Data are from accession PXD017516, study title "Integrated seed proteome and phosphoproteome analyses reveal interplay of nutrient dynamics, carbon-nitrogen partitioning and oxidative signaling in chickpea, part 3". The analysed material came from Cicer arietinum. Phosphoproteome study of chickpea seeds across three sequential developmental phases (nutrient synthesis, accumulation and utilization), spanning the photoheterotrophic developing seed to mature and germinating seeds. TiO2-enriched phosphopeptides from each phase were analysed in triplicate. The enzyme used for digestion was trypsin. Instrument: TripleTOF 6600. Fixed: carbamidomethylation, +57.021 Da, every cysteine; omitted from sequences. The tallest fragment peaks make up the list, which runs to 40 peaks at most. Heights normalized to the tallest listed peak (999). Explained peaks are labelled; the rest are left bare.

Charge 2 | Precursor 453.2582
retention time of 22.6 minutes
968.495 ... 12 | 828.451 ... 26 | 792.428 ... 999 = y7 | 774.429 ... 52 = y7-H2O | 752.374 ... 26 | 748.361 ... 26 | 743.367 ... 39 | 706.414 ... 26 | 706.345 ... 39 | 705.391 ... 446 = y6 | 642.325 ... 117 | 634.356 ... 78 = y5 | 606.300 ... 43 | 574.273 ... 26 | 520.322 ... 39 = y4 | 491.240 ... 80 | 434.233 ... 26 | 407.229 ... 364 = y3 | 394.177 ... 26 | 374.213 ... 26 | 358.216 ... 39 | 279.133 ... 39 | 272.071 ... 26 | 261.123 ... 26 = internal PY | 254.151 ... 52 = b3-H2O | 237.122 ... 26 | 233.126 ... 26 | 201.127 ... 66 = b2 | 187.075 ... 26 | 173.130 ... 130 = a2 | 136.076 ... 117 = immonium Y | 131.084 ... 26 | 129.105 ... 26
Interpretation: ISANLPYK
Est. probability: 0.99
Mass error: +0.0 ppm | Matched intensity: 75% | Cleavages seen: 5 of 7 | Species: Cicer arietinum | Measured neutral mass: 904.502 Da